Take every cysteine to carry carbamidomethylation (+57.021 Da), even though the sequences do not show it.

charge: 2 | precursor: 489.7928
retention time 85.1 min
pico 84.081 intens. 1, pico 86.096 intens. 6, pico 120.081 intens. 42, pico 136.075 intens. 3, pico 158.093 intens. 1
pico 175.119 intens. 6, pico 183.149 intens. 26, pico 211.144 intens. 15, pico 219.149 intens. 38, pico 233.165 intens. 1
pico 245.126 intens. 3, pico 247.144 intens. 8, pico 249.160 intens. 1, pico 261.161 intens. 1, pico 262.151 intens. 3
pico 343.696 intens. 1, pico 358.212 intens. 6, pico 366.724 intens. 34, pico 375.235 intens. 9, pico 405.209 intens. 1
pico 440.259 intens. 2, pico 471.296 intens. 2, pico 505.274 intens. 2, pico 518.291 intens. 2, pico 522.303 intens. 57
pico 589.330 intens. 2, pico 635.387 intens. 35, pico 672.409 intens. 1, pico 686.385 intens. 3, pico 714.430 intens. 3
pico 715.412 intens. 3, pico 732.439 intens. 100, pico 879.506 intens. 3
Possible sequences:
1. VFPLFLSR (secure, 99%)
Mods: none
Molecular formula: C49H75N11O10
Monoisotopic mass: 977.5698 Da
Explained intensity: 96%
Bonds covered: 7 of 7
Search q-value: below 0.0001
Protein: Uncharacterized protein (TGME49_219710, S8FZD4)
Position in protein: 711-718
Precursor neutral mass: 977.571 Da
Stretches of unproven order: none
Fragment assignments: 175.119 -> y1, 262.151 -> y2, 375.235 -> y3, 522.303 -> y4, 635.387 -> y5, 732.439 -> y6, 366.724 -> y6^2, 879.506 -> y7, 440.259 -> y7^2, 247.144 -> b2, 158.093 -> y1-17, 245.126 -> y2-17, 358.212 -> y3-17, 505.274 -> y4-17, 714.430 -> y6-18, 715.412 -> y6-17, 219.149 -> a2, 183.149 -> internal PL-28, 211.144 -> internal PL, 233.165 -> internal LF-28, 261.161 -> internal LF, 471.296 -> internal PLFL, 86.096 -> imm. L/I, 120.081 -> imm. F

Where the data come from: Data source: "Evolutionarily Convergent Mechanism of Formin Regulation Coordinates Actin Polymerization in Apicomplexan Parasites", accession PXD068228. The sample comes from Toxoplasma gondii ME49. Recorded for this sample: strain: ME49; extract: in-gel tryptic digest. Digestion protease: trypsin. Acquired on Orbitrap Eclipse.